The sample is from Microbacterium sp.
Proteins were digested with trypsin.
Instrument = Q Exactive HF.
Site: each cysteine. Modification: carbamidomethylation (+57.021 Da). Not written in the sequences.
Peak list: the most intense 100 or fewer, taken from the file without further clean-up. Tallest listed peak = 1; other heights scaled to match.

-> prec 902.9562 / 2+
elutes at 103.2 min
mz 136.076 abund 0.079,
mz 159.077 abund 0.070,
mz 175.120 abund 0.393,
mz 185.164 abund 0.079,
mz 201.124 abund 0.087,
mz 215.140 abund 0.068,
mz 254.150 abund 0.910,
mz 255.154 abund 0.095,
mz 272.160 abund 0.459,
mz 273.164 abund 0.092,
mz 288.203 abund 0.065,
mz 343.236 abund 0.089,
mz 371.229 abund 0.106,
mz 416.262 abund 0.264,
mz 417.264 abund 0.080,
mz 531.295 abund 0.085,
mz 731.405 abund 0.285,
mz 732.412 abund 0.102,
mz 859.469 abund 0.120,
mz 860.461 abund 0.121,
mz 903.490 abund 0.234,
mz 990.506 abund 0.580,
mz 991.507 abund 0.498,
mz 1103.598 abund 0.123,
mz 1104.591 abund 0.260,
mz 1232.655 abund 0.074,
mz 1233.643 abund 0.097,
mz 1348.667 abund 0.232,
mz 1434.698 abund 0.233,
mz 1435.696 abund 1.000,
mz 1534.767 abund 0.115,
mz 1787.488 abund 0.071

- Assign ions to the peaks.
  175.120 → y1
288.203 → y2
416.262 → y3
531.295 → y4
731.405 → y6
859.469 → y7
990.506 → y8
1103.598 → y9
1232.655 → y10
1434.698 → y12
159.077 → b2
272.160 → b3
371.229 → b4
254.150 → b3-H2O
343.236 → a4
201.124 → internal SL
255.154 → b3-H2O isotope
273.164 → b3 isotope
417.264 → y3 isotope
732.412 → y6 isotope
991.507 → y8 isotope

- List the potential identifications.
  ASLVSDEIMQSIDQLR
Probability correct: 0.99
Next best: nothing close

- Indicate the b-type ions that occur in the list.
  b2, b3 and b4.